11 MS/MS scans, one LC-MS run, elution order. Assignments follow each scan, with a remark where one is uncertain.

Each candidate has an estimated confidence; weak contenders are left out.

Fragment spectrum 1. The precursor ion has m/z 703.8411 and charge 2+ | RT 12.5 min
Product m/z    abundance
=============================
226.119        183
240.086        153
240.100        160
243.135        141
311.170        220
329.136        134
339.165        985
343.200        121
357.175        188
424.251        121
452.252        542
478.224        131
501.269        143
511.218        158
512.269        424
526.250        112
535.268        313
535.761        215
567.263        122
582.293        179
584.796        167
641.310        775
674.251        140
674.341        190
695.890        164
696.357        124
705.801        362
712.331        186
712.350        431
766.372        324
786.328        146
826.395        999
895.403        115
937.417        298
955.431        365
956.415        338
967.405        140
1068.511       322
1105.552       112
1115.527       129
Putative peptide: [Glu->pyro-Glu]-EQVLENAETYTK
ID confidence: leaning
Not ruled out: none found
Neutral mass: 1405.668 Da
Fragment matches: 240.10 is b2+, 243.14 is internal-LE, 311.17 is a3+, 339.17 is b3+, 357.18 is internal-LEN, 424.25 is a4+, 452.25 is b4+, 478.22 is y8++, 512.27 is y4+, 526.25 is y9-NH3++, 641.31 is y5+, 712.35 is y6+, 766.37 is b7+, 826.40 is y7+, 895.40 is b8+, 937.42 is y8-H2O+, 955.43 is y8+, 1068.51 is y9+

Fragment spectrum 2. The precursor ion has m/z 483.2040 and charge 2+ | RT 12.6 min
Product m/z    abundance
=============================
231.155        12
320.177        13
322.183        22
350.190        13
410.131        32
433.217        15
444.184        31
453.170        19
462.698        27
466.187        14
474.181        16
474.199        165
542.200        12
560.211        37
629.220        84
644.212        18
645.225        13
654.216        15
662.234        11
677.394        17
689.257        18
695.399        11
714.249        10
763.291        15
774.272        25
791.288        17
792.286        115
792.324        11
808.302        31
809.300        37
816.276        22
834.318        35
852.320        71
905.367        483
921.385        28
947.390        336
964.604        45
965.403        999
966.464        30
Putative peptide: IYEAEFR with a calcium ion in place of two protons (+37.947 Da) (unlocalised)
ID confidence: tentative
Not ruled out: none found
Neutral mass: 964.393 Da
Fragment matches: 322.18 is y2+, 433.22 is y3-H2O+, 474.20 is precursor-H2O++, 644.21 is b5+, 689.26 is y5+, 763.29 is a6+, 791.29 is b6+, 834.32 is y6-H2O+, 852.32 is y6+, 965.40 is precursor+

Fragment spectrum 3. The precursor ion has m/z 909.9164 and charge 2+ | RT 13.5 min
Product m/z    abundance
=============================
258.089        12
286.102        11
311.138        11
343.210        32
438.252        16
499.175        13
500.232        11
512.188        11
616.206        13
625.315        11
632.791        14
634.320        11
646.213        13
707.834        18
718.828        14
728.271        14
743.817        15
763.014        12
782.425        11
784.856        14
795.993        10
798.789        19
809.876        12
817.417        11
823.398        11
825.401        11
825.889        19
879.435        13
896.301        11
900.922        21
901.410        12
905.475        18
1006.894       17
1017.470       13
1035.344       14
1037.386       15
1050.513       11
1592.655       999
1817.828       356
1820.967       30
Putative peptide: unassigned
Neutral mass: 1817.818 Da

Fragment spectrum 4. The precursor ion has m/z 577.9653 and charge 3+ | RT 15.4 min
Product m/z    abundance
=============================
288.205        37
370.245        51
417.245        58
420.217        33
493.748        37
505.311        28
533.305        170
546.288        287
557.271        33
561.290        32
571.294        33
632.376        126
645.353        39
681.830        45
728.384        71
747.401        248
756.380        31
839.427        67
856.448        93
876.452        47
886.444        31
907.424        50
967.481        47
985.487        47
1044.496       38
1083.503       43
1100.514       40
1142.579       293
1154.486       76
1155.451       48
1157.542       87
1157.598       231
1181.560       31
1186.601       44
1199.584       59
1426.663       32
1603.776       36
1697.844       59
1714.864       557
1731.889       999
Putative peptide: KGLAYVDEQT[Dehydrated]VEEIR
ID confidence: fairly confident
Not ruled out: none found
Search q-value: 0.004
Neutral mass: 1730.874 Da
Fragment matches: 288.21 is y2+, 370.25 is b4+, 417.25 is y3+, 420.22 is y7-NH3++, 493.75 is b9-H2O++, 505.31 is a5+, 533.31 is b5+, 546.29 is y4+, 632.38 is b6+, 645.35 is y5+, 681.83 is y11++, 728.38 is y6+, 747.40 is b7+, 839.43 is y7-NH3+, 856.45 is y7+, 876.45 is b8+, 967.48 is y8-H2O+, 985.49 is y8+, 1083.50 is y9-NH3+, 1100.51 is y9+, 1181.56 is y10-H2O+, 1186.60 is b11+, 1199.58 is y10+, 1426.66 is b13-H2O+, 1603.78 is y14+, 1731.89 is precursor+

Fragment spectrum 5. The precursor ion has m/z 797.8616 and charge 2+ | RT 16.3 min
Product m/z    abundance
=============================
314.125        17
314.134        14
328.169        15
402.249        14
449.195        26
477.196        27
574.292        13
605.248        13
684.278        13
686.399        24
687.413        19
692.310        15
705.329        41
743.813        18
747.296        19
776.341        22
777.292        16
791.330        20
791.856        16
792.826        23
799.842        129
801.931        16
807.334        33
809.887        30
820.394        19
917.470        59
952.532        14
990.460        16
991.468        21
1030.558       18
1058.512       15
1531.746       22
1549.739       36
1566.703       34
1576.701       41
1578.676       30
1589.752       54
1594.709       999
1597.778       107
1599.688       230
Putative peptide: PTDYQGDIMGDLNR
ID confidence: fairly confident
Not ruled out: none found
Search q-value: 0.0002
Neutral mass: 1593.709 Da
Fragment matches: 314.13 is b3+, 402.25 is y3+, 477.20 is b4+, 574.29 is y5+, 605.25 is b5+, 705.33 is y6+, 777.29 is b7+, 990.46 is y9+, 1594.71 is precursor+

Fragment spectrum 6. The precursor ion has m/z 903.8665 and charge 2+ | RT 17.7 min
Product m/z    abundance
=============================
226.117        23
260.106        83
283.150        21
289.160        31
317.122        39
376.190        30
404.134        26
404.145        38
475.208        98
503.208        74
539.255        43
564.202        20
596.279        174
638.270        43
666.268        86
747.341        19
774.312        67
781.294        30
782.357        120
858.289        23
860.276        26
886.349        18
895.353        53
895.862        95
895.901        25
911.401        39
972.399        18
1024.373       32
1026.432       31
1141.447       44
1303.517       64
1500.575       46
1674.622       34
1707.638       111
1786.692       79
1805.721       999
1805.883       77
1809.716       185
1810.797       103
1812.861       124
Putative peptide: VC[Carbamidomethyl]GWYDN[Deamidated]EWGYSNR
ID confidence: leaning
Not ruled out: VC[Carbamidomethyl]GWYDNEWGYSNR via the M+1 peak (doubtful)
Neutral mass: 1805.718 Da
Fragment matches (best match): 260.11 is b2+, 289.16 is y2+, 317.12 is b3+, 376.19 is y3+, 404.13 is internal-C[Carbamidomethyl]GW, 475.21 is a4+, 503.21 is b4+, 539.26 is y4+, 596.28 is y5+, 638.27 is a5+, 666.27 is b5+, 774.31 is y12++, 781.29 is b6+, 782.36 is y6+, 895.35 is precursor-NH3++, 895.86 is precursor-NH3++ isotope, 911.40 is y7+, 1026.43 is y8+, 1141.45 is y9+, 1707.64 is y13+

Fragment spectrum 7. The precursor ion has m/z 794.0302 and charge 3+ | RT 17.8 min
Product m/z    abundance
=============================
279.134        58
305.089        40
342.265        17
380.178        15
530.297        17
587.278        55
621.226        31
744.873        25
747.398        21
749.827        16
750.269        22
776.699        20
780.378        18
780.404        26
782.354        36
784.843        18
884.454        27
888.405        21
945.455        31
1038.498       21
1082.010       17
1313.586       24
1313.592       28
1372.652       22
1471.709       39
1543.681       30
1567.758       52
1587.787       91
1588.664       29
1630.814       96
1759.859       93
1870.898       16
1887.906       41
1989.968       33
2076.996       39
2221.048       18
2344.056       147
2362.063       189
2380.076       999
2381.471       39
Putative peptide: C[Carbamidomethyl]GSSTQEAADFAAISHAATLESR
ID confidence: fairly confident
Not ruled out: none found
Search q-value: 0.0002
Neutral mass: 2379.069 Da
Fragment matches: 305.09 is b3+, 621.23 is b6+, 744.87 is y14++, 747.40 is y7+, 750.27 is b7+, 884.45 is y8+, 1038.50 is y20++, 1082.01 is y21++, 1471.71 is y14-NH3+, 1630.81 is y16+, 1759.86 is y17+, 1870.90 is y18-NH3+, 1887.91 is y18+, 2380.08 is precursor+

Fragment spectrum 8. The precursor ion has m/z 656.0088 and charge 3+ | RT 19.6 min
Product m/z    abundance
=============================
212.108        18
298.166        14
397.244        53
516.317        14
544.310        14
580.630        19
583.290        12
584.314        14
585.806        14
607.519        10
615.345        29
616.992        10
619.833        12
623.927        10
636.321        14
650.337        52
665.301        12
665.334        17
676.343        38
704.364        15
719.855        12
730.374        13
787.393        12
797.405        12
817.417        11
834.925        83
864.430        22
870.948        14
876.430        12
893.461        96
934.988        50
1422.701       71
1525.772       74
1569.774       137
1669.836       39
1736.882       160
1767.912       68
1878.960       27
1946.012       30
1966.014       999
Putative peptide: PTVVFADASGKPFGGFVGGR
ID confidence: fairly confident
Not ruled out: none found
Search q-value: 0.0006
Neutral mass: 1965.005 Da
Fragment matches: 397.24 is b4+, 516.32 is a5+, 544.31 is b5+, 585.81 is b12++, 615.35 is b6+, 650.34 is precursor-NH3+++, 676.34 is y14++, 730.37 is b7+, 834.93 is y17++, 876.43 is y9-NH3+, 893.46 is y9+, 934.99 is y19++, 1422.70 is y15+, 1569.77 is y16+, 1767.91 is y18+, 1966.01 is precursor+

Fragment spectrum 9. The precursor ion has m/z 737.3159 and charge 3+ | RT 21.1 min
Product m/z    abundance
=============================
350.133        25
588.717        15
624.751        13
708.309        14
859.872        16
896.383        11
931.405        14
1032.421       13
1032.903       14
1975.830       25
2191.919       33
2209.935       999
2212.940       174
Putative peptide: SFDAAAQDGFQVMSVAEAAEK and a calcium ion in place of two protons (+37.947 Da), position not fixed by the fragments
ID confidence: tentative
Not ruled out: none found
Neutral mass: 2208.926 Da
Fragment matches: 350.13 is b3+, 708.31 is y20+++, 859.87 is y16++, 1975.83 is y19+, 2209.94 is precursor+

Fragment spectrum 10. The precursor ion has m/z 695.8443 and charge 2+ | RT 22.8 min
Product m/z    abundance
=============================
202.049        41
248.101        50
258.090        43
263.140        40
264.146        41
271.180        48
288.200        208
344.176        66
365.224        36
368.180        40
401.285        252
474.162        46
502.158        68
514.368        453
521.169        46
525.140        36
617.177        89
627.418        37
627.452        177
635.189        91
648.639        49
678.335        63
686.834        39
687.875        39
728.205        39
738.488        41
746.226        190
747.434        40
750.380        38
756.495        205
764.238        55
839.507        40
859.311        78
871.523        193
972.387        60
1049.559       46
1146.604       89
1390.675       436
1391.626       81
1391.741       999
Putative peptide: EDGW[Dioxidation]DEILLLR
ID confidence: fairly confident
Not ruled out: none found
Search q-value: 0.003
Neutral mass: 1389.674 Da
Fragment matches: 271.18 is y2-NH3+, 288.20 is y2+, 401.29 is y3+, 502.16 is b4-H2O+, 514.37 is y4+, 617.18 is b5-H2O+, 627.45 is y5+, 635.19 is b5+, 686.83 is precursor-H2O++, 738.49 is y6-H2O+, 746.23 is b6-H2O+, 756.50 is y6+, 764.24 is b6+, 859.31 is b7-H2O+, 871.52 is y7+, 972.39 is b8-H2O+, 1146.60 is y9+, 1390.68 is precursor+

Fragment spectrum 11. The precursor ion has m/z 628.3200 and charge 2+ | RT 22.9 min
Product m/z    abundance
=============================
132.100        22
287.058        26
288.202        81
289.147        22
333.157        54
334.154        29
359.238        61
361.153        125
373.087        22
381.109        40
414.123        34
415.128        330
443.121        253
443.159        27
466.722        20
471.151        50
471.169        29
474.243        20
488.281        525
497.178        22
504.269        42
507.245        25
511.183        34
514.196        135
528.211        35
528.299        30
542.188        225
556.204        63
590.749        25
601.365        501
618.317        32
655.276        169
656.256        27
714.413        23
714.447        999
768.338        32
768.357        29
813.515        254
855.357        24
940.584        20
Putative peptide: AGC[Trioxidation]YVLIEALR
ID confidence: fairly confident
Not ruled out: none found
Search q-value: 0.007
Neutral mass: 1254.625 Da
Fragment matches: 288.20 is y2+, 359.24 is y3+, 415.13 is a4+, 443.12 is b4+, 471.15 is internal-GC[Trioxidation]YV, 488.28 is y4+, 514.20 is a5+, 542.19 is b5+, 601.37 is y5+, 655.28 is b6+, 714.45 is y6+, 768.36 is b7+, 813.52 is y7+

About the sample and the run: Sample from Akkermansia muciniphila ATCC BAA-835. The study asks how glycans shape growth and protein expression of Akkermansia muciniphila, Bifidobacterium breve and Bifidobacterium longum in monoculture and pairwise co-culture. Cultures were grown anaerobically for 24 h in BHI base medium alone or with glucose + N-acetylglucosamine, mucin or arabinoxylan, with three biological replicates each, and analysed by label-free proteomics. Proteins were digested with trypsin. The mass spectrometer used for acquisition was timsTOF Pro.